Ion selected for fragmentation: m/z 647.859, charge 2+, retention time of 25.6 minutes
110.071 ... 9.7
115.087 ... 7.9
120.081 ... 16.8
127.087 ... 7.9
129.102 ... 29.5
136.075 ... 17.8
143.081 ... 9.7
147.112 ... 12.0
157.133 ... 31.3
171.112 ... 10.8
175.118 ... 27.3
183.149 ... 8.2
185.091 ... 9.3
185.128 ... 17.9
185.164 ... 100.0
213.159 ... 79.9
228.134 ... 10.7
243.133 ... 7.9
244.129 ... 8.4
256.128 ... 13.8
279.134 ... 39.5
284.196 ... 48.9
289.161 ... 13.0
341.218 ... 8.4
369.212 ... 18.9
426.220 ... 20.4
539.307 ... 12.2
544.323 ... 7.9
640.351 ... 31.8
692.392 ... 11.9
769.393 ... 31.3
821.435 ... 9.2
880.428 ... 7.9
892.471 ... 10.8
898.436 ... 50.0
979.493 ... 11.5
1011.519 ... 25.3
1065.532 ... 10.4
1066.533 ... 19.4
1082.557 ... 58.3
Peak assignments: 175.118 y_1; 289.161 y_2; 426.220 y_3; 539.307 y_4; 640.351 y_5; 769.393 y_6; 898.436 y_7; 1011.519 y_8; 1082.557 y_9; 213.159 b_2; 284.196 b_3; 880.428 y_7-H2O; 1065.532 y_9-NH3; 185.164 a_2; 157.133 internal-AL-CO; 171.112 internal-VA; 185.128 internal-AL; 243.133 internal-LE; 110.071 imm H
Match: LVALEETLHNR
Reliability: 0.99
Calculated monoisotopic mass: 1293.7041 Da
Explained intensity: 67%
From protein: Clp R domain-containing protein (PCOR1329_LOCUS69694, A0ABN9WV57)

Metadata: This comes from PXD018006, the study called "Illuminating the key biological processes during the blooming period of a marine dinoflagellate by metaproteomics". Organism of origin: Prorocentrum donghaiense. Sample conditions: material: cells (field phytoplankton); setting: coastal sea, dinoflagellate bloom area; extract: tryptic peptides, high-pH reversed-phase fraction. The sample was digested using trypsin. The peptide ions were fragmented by HCD; the mass spectrometer was Q Exactive HF.